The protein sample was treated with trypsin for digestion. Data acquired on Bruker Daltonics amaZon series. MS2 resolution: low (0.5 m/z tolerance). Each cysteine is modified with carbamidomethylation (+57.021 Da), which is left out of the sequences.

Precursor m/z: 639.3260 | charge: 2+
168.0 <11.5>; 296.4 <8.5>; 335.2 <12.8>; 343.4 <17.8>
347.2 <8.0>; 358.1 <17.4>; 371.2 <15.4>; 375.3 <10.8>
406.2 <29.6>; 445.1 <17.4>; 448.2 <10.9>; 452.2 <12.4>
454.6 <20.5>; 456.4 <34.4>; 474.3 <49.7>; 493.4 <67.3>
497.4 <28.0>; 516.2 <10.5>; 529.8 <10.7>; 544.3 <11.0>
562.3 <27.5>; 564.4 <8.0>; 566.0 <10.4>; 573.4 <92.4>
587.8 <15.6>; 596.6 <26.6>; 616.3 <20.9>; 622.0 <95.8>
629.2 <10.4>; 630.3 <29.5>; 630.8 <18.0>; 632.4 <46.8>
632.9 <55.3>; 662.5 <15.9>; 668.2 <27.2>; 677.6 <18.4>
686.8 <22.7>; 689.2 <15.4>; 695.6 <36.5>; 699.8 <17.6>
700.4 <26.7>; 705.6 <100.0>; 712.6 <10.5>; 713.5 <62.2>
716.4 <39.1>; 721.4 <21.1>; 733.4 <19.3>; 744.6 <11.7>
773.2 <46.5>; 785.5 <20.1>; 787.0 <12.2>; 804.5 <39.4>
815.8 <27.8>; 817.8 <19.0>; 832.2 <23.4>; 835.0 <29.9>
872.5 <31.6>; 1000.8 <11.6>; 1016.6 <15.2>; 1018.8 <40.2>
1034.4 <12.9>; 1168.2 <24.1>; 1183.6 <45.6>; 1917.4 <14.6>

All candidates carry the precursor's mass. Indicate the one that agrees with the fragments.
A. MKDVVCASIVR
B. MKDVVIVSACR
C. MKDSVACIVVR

Answer: B

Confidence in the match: 0.99
Fragment matches:
- 335.2: y2+
- 347.2: a3+
- 358.1: b3-NH3+
- 375.3: b3+
- 406.2: y3+
- 452.2: y8++
- 456.4: b4-H2O+
- 474.3: b4+
- 493.4: y4+
- 573.4: b5+
- 630.3: prec-H2O++
- 705.6: y6+
- 785.5: b7+
- 804.5: y7+
- 872.5: b8+
- 1018.8: y9+